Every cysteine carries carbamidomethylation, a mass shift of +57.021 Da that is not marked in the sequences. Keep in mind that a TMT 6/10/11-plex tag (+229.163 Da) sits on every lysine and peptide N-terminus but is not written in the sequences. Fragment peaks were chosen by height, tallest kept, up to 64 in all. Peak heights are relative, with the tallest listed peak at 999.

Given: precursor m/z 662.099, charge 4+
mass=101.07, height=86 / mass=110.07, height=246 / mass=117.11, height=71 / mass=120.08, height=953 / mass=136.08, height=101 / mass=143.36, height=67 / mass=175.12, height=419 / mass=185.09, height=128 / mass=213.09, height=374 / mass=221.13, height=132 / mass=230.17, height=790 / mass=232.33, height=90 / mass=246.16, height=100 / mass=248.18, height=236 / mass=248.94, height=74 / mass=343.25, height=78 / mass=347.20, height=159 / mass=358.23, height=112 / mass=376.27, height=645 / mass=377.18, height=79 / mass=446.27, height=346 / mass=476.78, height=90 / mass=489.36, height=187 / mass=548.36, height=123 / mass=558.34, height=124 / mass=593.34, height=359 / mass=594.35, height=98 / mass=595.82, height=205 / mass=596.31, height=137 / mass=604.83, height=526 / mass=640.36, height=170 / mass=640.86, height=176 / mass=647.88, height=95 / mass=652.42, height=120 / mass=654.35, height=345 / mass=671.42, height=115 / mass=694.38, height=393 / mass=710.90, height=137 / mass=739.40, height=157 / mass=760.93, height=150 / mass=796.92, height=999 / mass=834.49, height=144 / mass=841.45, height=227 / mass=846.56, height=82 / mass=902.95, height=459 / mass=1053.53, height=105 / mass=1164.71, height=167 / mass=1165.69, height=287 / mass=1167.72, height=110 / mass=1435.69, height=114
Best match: HGLARPEMSVIGDPDFTFVTAR, probability 99%
Chemical formula: C115[13C]4H186N31[15N]O34S
Cleavages seen: 12 of 21
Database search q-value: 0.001
Precursor neutral mass: 2644.367 Da
Fragment annotation: 796.92 [b(13)(2+)], 120.08 [imm. F], 230.17 [cleaved tag], 604.83 [b(9)(2+)], 902.95 [b(15)(2+)], 175.12 [y(1)], 694.38 [y(6)], 213.09 [int DP], 593.34 [y(5)], 446.27 [y(4)], 654.35 [b(10)(2+)], 110.07 [imm. H], 841.45 [y(7)], 595.82 [b(9)-18(2+)], 347.20 [y(3)], 739.40 [b(12)(2+)], 710.90 [b(11)(2+)], 596.31 [b(9)-17(2+)], 185.09 [int DP-28], 1053.53 [y(9)], 246.16 [y(2)]

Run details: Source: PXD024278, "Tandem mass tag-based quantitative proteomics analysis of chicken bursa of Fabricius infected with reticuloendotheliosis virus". This one is from Gallus gallus. Sample conditions: strain: specific-pathogen-free chicken; material: bursa of Fabricius; fraction: 5. Protein digestion was performed with trypsin. Acquisition: HCD on Q Exactive Plus.